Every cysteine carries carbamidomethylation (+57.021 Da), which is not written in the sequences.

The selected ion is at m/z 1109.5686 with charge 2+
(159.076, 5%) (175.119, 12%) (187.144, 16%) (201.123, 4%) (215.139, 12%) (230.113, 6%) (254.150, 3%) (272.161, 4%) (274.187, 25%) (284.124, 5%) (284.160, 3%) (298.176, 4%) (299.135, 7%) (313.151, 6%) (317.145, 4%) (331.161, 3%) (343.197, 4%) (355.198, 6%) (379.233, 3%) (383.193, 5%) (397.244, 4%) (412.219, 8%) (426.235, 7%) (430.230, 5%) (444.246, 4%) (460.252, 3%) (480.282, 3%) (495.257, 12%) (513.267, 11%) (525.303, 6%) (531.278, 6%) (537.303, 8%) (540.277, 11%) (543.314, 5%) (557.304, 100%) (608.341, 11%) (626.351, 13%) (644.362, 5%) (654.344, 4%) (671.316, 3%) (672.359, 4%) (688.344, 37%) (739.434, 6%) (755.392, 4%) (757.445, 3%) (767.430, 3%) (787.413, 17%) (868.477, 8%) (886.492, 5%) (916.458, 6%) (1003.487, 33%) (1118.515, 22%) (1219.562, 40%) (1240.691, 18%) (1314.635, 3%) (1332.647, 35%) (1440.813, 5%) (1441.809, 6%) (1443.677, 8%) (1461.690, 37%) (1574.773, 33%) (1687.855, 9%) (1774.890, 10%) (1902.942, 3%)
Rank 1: TITGASLLELTDSEVMPGEVR
ID confidence: very strong
Modified residues: none | Molecular formula: C94H160N24O35S | Monoisotopic mass: 2217.1199 Da | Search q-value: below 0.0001 | Protein's organism: Aliivibrio salmonicida | Residues whose order the peaks leave open: T1-I2, G4-A5, G18-E19
Matched peaks:
(159.076, 5%)(internal TG) (175.119, 12%)(y1) (187.144, 16%)(a2) (201.123, 4%)(internal SL) (215.139, 12%)(b2) (230.113, 6%)(internal TGA) (254.150, 3%)(internal ITG-H2O) (272.161, 4%)(internal ITG) (274.187, 25%)(y2) (284.124, 5%)(internal PGE) (284.160, 3%)(unknown) (298.176, 4%)(b3-H2O) (299.135, 7%)(unknown) (313.151, 6%)(unknown) (317.145, 4%)(internal TGAS) (331.161, 3%)(unknown) (343.197, 4%)(internal ITGA) (355.198, 6%)(b4-H2O) (379.233, 3%)(unknown) (383.193, 5%)(internal PGEV) (397.244, 4%)(unknown) (412.219, 8%)(unknown) (426.235, 7%)(b5-H2O) (430.230, 5%)(unknown) (444.246, 4%)(b5) (460.252, 3%)(y4) (480.282, 3%)(unknown) (495.257, 12%)(unknown) (513.267, 11%)(b6-H2O) (525.303, 6%)(unknown) (531.278, 6%)(b6) (537.303, 8%)(unknown) (540.277, 11%)(y5-NH3) (543.314, 5%)(unknown) (557.304, 100%)(y5) (608.341, 11%)(unknown) (626.351, 13%)(b7-H2O) (644.362, 5%)(b7) (654.344, 4%)(unknown) (671.316, 3%)(y6-NH3) (672.359, 4%)(unknown) (688.344, 37%)(y6) (739.434, 6%)(b8-H2O) (755.392, 4%)(unknown) (757.445, 3%)(b8) (767.430, 3%)(unknown) (787.413, 17%)(y7) (868.477, 8%)(b9-H2O) (886.492, 5%)(b9) (916.458, 6%)(y8) (1003.487, 33%)(y9) (1118.515, 22%)(y10) (1219.562, 40%)(y11) (1240.691, 18%)(unknown) (1314.635, 3%)(y12-H2O) (1332.647, 35%)(y12) (1440.813, 5%)(unknown) (1441.809, 6%)(unknown) (1443.677, 8%)(y13-H2O) (1461.690, 37%)(y13) (1574.773, 33%)(y14) (1687.855, 9%)(y15) (1774.890, 10%)(y16) (1902.942, 3%)(y18)

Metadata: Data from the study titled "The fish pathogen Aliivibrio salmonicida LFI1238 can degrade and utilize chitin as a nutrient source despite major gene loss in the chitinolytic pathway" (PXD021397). The specimen is from Aliivibrio salmonicida LFI1238. The sample: strain: LFI1238; medium: minimal medium with 1% beta-chitin as sole carbon source; time: mid-exponential phase. Peptides were produced with trypsin as the protease. Measured on Q Exactive (HCD).